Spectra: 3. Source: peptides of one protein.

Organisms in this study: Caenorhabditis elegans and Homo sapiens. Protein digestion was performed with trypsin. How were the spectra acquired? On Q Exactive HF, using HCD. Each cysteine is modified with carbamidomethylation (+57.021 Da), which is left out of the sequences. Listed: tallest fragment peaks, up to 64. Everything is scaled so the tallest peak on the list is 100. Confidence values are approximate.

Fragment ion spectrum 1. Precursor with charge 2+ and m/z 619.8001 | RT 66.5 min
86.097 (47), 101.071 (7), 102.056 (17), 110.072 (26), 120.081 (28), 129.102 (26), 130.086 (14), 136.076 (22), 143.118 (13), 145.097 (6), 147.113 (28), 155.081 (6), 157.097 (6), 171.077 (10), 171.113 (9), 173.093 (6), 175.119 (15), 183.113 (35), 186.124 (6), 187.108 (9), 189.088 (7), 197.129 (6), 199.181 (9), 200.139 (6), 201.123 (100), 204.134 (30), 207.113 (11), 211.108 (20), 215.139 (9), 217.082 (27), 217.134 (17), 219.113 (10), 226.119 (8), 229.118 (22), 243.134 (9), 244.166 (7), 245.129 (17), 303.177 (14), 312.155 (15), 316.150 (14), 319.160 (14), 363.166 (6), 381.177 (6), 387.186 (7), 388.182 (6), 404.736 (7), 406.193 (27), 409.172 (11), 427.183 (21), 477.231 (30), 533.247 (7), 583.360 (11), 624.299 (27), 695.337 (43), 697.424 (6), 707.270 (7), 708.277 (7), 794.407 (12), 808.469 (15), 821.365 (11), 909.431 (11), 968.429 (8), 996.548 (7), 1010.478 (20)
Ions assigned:
a1: 102.06
imm. F: 120.08
y1-H2O: 129.10
y1-NH3: 130.09
int. VA-CO: 143.12
y1: 147.11
int. VA: 171.11
y2-H2O: 186.12
y2-NH3: 187.11
int. TD-CO: 189.09
a2: 201.12
y2: 204.13
b2-H2O: 211.11
int. TD: 217.08
int. AF: 219.11
b2: 229.12
b3-H2O: 312.16
int. VTD: 316.15
y3: 319.16
int. TDVA: 387.19
y4-H2O: 388.18
y4: 406.19
b4-H2O: 427.18
y5: 477.23
y6: 624.30
y7: 695.34
y8: 794.41
y9: 909.43
y10: 1010.48
Rank 1: EVTDVAFASDGK 99%

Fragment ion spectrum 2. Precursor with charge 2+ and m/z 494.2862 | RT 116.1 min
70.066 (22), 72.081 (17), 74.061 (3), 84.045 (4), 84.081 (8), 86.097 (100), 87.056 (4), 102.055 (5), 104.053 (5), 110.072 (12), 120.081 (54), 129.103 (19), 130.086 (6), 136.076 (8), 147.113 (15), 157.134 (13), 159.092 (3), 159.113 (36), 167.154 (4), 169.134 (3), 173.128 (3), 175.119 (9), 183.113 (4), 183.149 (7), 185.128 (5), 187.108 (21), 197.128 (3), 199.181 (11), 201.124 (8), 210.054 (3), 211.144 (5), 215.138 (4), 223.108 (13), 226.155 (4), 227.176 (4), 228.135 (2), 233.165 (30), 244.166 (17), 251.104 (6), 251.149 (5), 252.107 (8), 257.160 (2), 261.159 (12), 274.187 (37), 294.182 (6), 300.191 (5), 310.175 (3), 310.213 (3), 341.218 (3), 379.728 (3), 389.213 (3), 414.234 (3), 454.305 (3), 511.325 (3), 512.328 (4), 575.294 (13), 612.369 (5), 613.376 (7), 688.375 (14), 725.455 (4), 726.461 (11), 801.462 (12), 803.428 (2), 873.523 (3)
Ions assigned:
imm. V: 72.08
imm. L/I: 86.10
imm. W: 159.09
a2: 159.11
y1: 175.12
b2: 187.11
int. IL-CO: 199.18
int. IL: 227.18
y2-NH3: 257.16
y2: 274.19
b3: 300.19
y3: 389.21
y4: 575.29
y5: 688.38
y6: 801.46
Rank 1: SVILWDVR 99%
Probably mixed in: LFLTGPLPK/2 at m/z 493.31, with y1 147.11, y2 244.17, b2 261.16, y4 454.31, y5 511.33, y6 612.37, y7 725.46

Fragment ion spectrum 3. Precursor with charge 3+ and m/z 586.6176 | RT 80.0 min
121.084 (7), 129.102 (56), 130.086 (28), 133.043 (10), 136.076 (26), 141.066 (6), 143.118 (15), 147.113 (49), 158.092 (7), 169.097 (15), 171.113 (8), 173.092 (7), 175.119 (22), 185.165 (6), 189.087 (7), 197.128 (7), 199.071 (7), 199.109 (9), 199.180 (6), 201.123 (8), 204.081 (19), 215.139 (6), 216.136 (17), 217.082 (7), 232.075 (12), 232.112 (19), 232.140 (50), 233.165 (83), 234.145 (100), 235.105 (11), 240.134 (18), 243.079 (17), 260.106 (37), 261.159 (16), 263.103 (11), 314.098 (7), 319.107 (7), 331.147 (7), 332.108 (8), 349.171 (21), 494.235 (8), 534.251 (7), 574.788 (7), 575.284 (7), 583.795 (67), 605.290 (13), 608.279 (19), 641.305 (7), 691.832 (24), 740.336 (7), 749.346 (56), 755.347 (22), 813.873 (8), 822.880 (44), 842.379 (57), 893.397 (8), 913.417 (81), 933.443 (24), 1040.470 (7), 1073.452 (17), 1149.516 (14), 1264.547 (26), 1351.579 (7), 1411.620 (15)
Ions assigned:
y1-H2O: 129.10
y1-NH3: 130.09
imm. Y: 136.08
y1: 147.11
int. DT-CO: 189.09
int. DT-H2O: 199.07
y2-H2O: 216.14
int. DT: 217.08
a2: 233.17
y2: 234.15
int. FD-CO: 235.11
b2: 261.16
int. FD: 263.10
int. DTD-H2O: 314.10
int. DTD: 332.11
y3: 349.17
y5: 534.25
y10-H2O++: 574.79
y10-NH3++: 575.28
y10++: 583.80
y6: 605.29
b11++: 641.31
y12++: 691.83
y13-H2O++: 740.34
y13++: 749.35
y14-H2O++: 813.87
y14++: 822.88
Rank 1: IFDTDIRYEAGQDSK 99%

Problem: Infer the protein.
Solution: WD_REPEATS_REGION domain-containing protein (CELE_F46C5.9, G5EFD7, Caenorhabditis elegans).

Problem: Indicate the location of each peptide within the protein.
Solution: EVTDVAFASDGK (93-104), SVILWDVR (114-121), IFDTDIRYEAGQDSK (309-323).

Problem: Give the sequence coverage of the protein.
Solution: Coverage: 35 of 451 residues, 8%.